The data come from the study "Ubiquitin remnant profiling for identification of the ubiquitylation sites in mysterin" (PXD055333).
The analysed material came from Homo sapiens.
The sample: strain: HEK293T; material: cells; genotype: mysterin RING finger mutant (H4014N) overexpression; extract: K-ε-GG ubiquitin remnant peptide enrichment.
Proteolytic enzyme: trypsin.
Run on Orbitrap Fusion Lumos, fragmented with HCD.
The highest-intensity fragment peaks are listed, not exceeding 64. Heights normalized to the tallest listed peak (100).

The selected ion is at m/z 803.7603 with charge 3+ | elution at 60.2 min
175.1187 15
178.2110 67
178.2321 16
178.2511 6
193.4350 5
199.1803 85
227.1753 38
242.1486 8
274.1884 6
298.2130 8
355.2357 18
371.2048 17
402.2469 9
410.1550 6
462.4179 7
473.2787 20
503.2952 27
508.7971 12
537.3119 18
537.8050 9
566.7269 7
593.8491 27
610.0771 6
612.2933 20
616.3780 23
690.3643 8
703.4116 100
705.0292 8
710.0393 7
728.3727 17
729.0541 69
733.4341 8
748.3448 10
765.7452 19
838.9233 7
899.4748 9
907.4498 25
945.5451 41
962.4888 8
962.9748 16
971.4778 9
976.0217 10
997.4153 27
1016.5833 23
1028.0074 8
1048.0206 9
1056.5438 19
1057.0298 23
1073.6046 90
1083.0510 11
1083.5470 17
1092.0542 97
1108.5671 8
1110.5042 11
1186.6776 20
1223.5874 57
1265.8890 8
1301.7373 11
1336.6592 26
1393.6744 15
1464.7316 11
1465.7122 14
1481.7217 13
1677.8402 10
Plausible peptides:
1. LIAGIQHSC(+57.02)QDIGAK(+114.04)SLTQVR, 99%
Mods: carbamidomethylation on C9 and a diglycine remnant of ubiquitin on K15
Molecular formula: C101H173N33O33S
Calculated mass: 2408.2594 Da
Precursor error: -0.1 ppm
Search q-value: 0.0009
Source protein: Inosine-5'-monophosphate dehydrogenase 2 (IMPDH2, P12268)
Position in protein: 460-480
Taxon: Homo sapiens
Explained peaks: 175.1187: y1; 274.1884: y2; 402.2469: y3; 503.2952: y4; 616.3780: y5; 703.4116: y6; 945.5451: y7; 473.2787: y7^2+; 1016.5833: y8; 508.7971: y8^2+; 1073.6046: y9; 537.3119: y9^2+; 1186.6776: y10; 593.8491: y10^2+; 1301.7373: y11; 838.9233: y14^2+; 907.4498: y15^2+; 971.4778: y16^2+; 1028.0074: y17^2+; 1056.5438: y18^2+; 1092.0542: y19^2+; 728.3727: y19^3+; 227.1753: b2; 298.2130: b3; 355.2357: b4; 733.4341: b7; 1108.5671: b10; 1223.5874: b11; 612.2933: b11^2+; 1336.6592: b12; 1393.6744: b13; 1464.7316: b14; 962.9748: y16-NH3^2+; 1048.0206: y18-NH3^2+; 1083.0510: y19-H2O^2+; 1083.5470: y19-NH3^2+; 962.4888: b9-H2O; 199.1803: a2; 242.1486: IQ internal; 371.2048: GAK(+114.04) internal